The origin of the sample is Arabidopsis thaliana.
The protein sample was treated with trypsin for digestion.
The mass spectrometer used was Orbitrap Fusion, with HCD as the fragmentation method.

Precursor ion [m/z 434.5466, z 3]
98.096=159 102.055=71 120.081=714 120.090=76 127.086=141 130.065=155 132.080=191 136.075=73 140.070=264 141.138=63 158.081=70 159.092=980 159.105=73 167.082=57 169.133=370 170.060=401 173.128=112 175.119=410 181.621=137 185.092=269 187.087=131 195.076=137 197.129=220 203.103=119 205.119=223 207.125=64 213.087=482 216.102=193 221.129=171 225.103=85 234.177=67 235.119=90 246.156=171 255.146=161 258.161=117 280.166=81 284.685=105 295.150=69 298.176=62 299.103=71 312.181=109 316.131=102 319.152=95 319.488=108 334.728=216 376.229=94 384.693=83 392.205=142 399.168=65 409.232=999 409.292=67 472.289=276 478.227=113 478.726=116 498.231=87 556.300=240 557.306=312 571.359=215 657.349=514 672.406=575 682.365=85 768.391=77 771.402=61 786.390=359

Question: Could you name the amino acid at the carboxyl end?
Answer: It is arginine (R).

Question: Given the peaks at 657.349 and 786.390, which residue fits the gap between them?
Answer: A difference of 129.041 is observed; it matches glutamate (E), residue mass 129.043.

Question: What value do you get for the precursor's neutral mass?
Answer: The m/z less the proton mass (1.00728), all multiplied by 3, is 1300.618 Da.

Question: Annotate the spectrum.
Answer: 175.119 (y(1) +R), 312.181 (y(2) +H), 409.232 (y(3) +P), 205.119 (y(3)^2), 556.300 (y(4) +F), 657.349 (y(5) +T), 786.390 (y(6) +E), 295.150 (y(2)-NH3), 392.205 (y(3)-NH3), 384.693 (y(6)-H2O^2), 478.227 (y(7)-NH3^2), 213.087 (b(2)-H2O), 498.231 (b(4)-H2O), 102.055 (a(1)), 203.103 (a(2)), 207.125 (internal PH-CO), 235.119 (internal PH), 316.131 (internal WE), 120.081 (immonium F), 159.092 (immonium W), 478.726 (y(7)-NH3^2 M+1)

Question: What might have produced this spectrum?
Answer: ETVWETFPHR (confident, 99%)

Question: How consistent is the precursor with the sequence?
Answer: -1.6 ppm, based on a calculated m/z of 434.5473.